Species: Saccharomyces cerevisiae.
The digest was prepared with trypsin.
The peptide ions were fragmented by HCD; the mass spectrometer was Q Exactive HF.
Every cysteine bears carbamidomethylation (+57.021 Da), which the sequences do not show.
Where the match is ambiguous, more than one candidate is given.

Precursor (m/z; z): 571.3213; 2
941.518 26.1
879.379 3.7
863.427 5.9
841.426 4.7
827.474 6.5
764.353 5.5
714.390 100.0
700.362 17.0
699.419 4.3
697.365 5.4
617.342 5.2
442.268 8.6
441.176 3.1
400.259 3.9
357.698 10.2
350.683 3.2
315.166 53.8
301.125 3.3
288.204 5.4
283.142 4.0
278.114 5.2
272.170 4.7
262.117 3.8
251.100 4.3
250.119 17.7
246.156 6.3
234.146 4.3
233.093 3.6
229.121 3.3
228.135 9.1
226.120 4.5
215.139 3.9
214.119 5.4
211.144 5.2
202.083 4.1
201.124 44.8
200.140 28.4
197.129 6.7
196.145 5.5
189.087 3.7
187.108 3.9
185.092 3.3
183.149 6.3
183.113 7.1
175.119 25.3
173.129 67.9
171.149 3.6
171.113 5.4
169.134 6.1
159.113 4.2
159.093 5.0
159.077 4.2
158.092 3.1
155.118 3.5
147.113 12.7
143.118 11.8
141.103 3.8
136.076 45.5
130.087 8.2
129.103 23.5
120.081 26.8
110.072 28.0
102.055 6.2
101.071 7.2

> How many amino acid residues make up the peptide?
The peptide is 11 residues long.

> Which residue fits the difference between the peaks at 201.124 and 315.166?
With a residue mass of 114.043, asparagine (N) matches the gap of 114.042.

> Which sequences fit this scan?
TVNIPANSVAR [99%]

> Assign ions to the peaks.
ion	m/z
int(VA-CO)	143.12
y1-NH3	158.09
int(SV-CO)	159.11
int(VA)	171.11
a2	173.13
y1	175.12
b2-H2O	183.11
int(IP-CO)	183.15
int(SV)	187.11
int(NI-CO)	200.14
b2	201.12
int(NS)	202.08
int(IP)	211.14
int(VN)	214.12
int(NI)	228.14
y2	246.16
int(PAN)	283.14
b3	315.17
y7²⁺	357.70
y6	617.34
y7-NH3	697.37
y7	714.39
y8	827.47
y9	941.52

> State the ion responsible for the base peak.
The signal at m/z 714.390 is annotated y7: the last 7 residues (PANSVAR), charge 1+.

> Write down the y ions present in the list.
y1, y2, y6, y7, y8 and y9.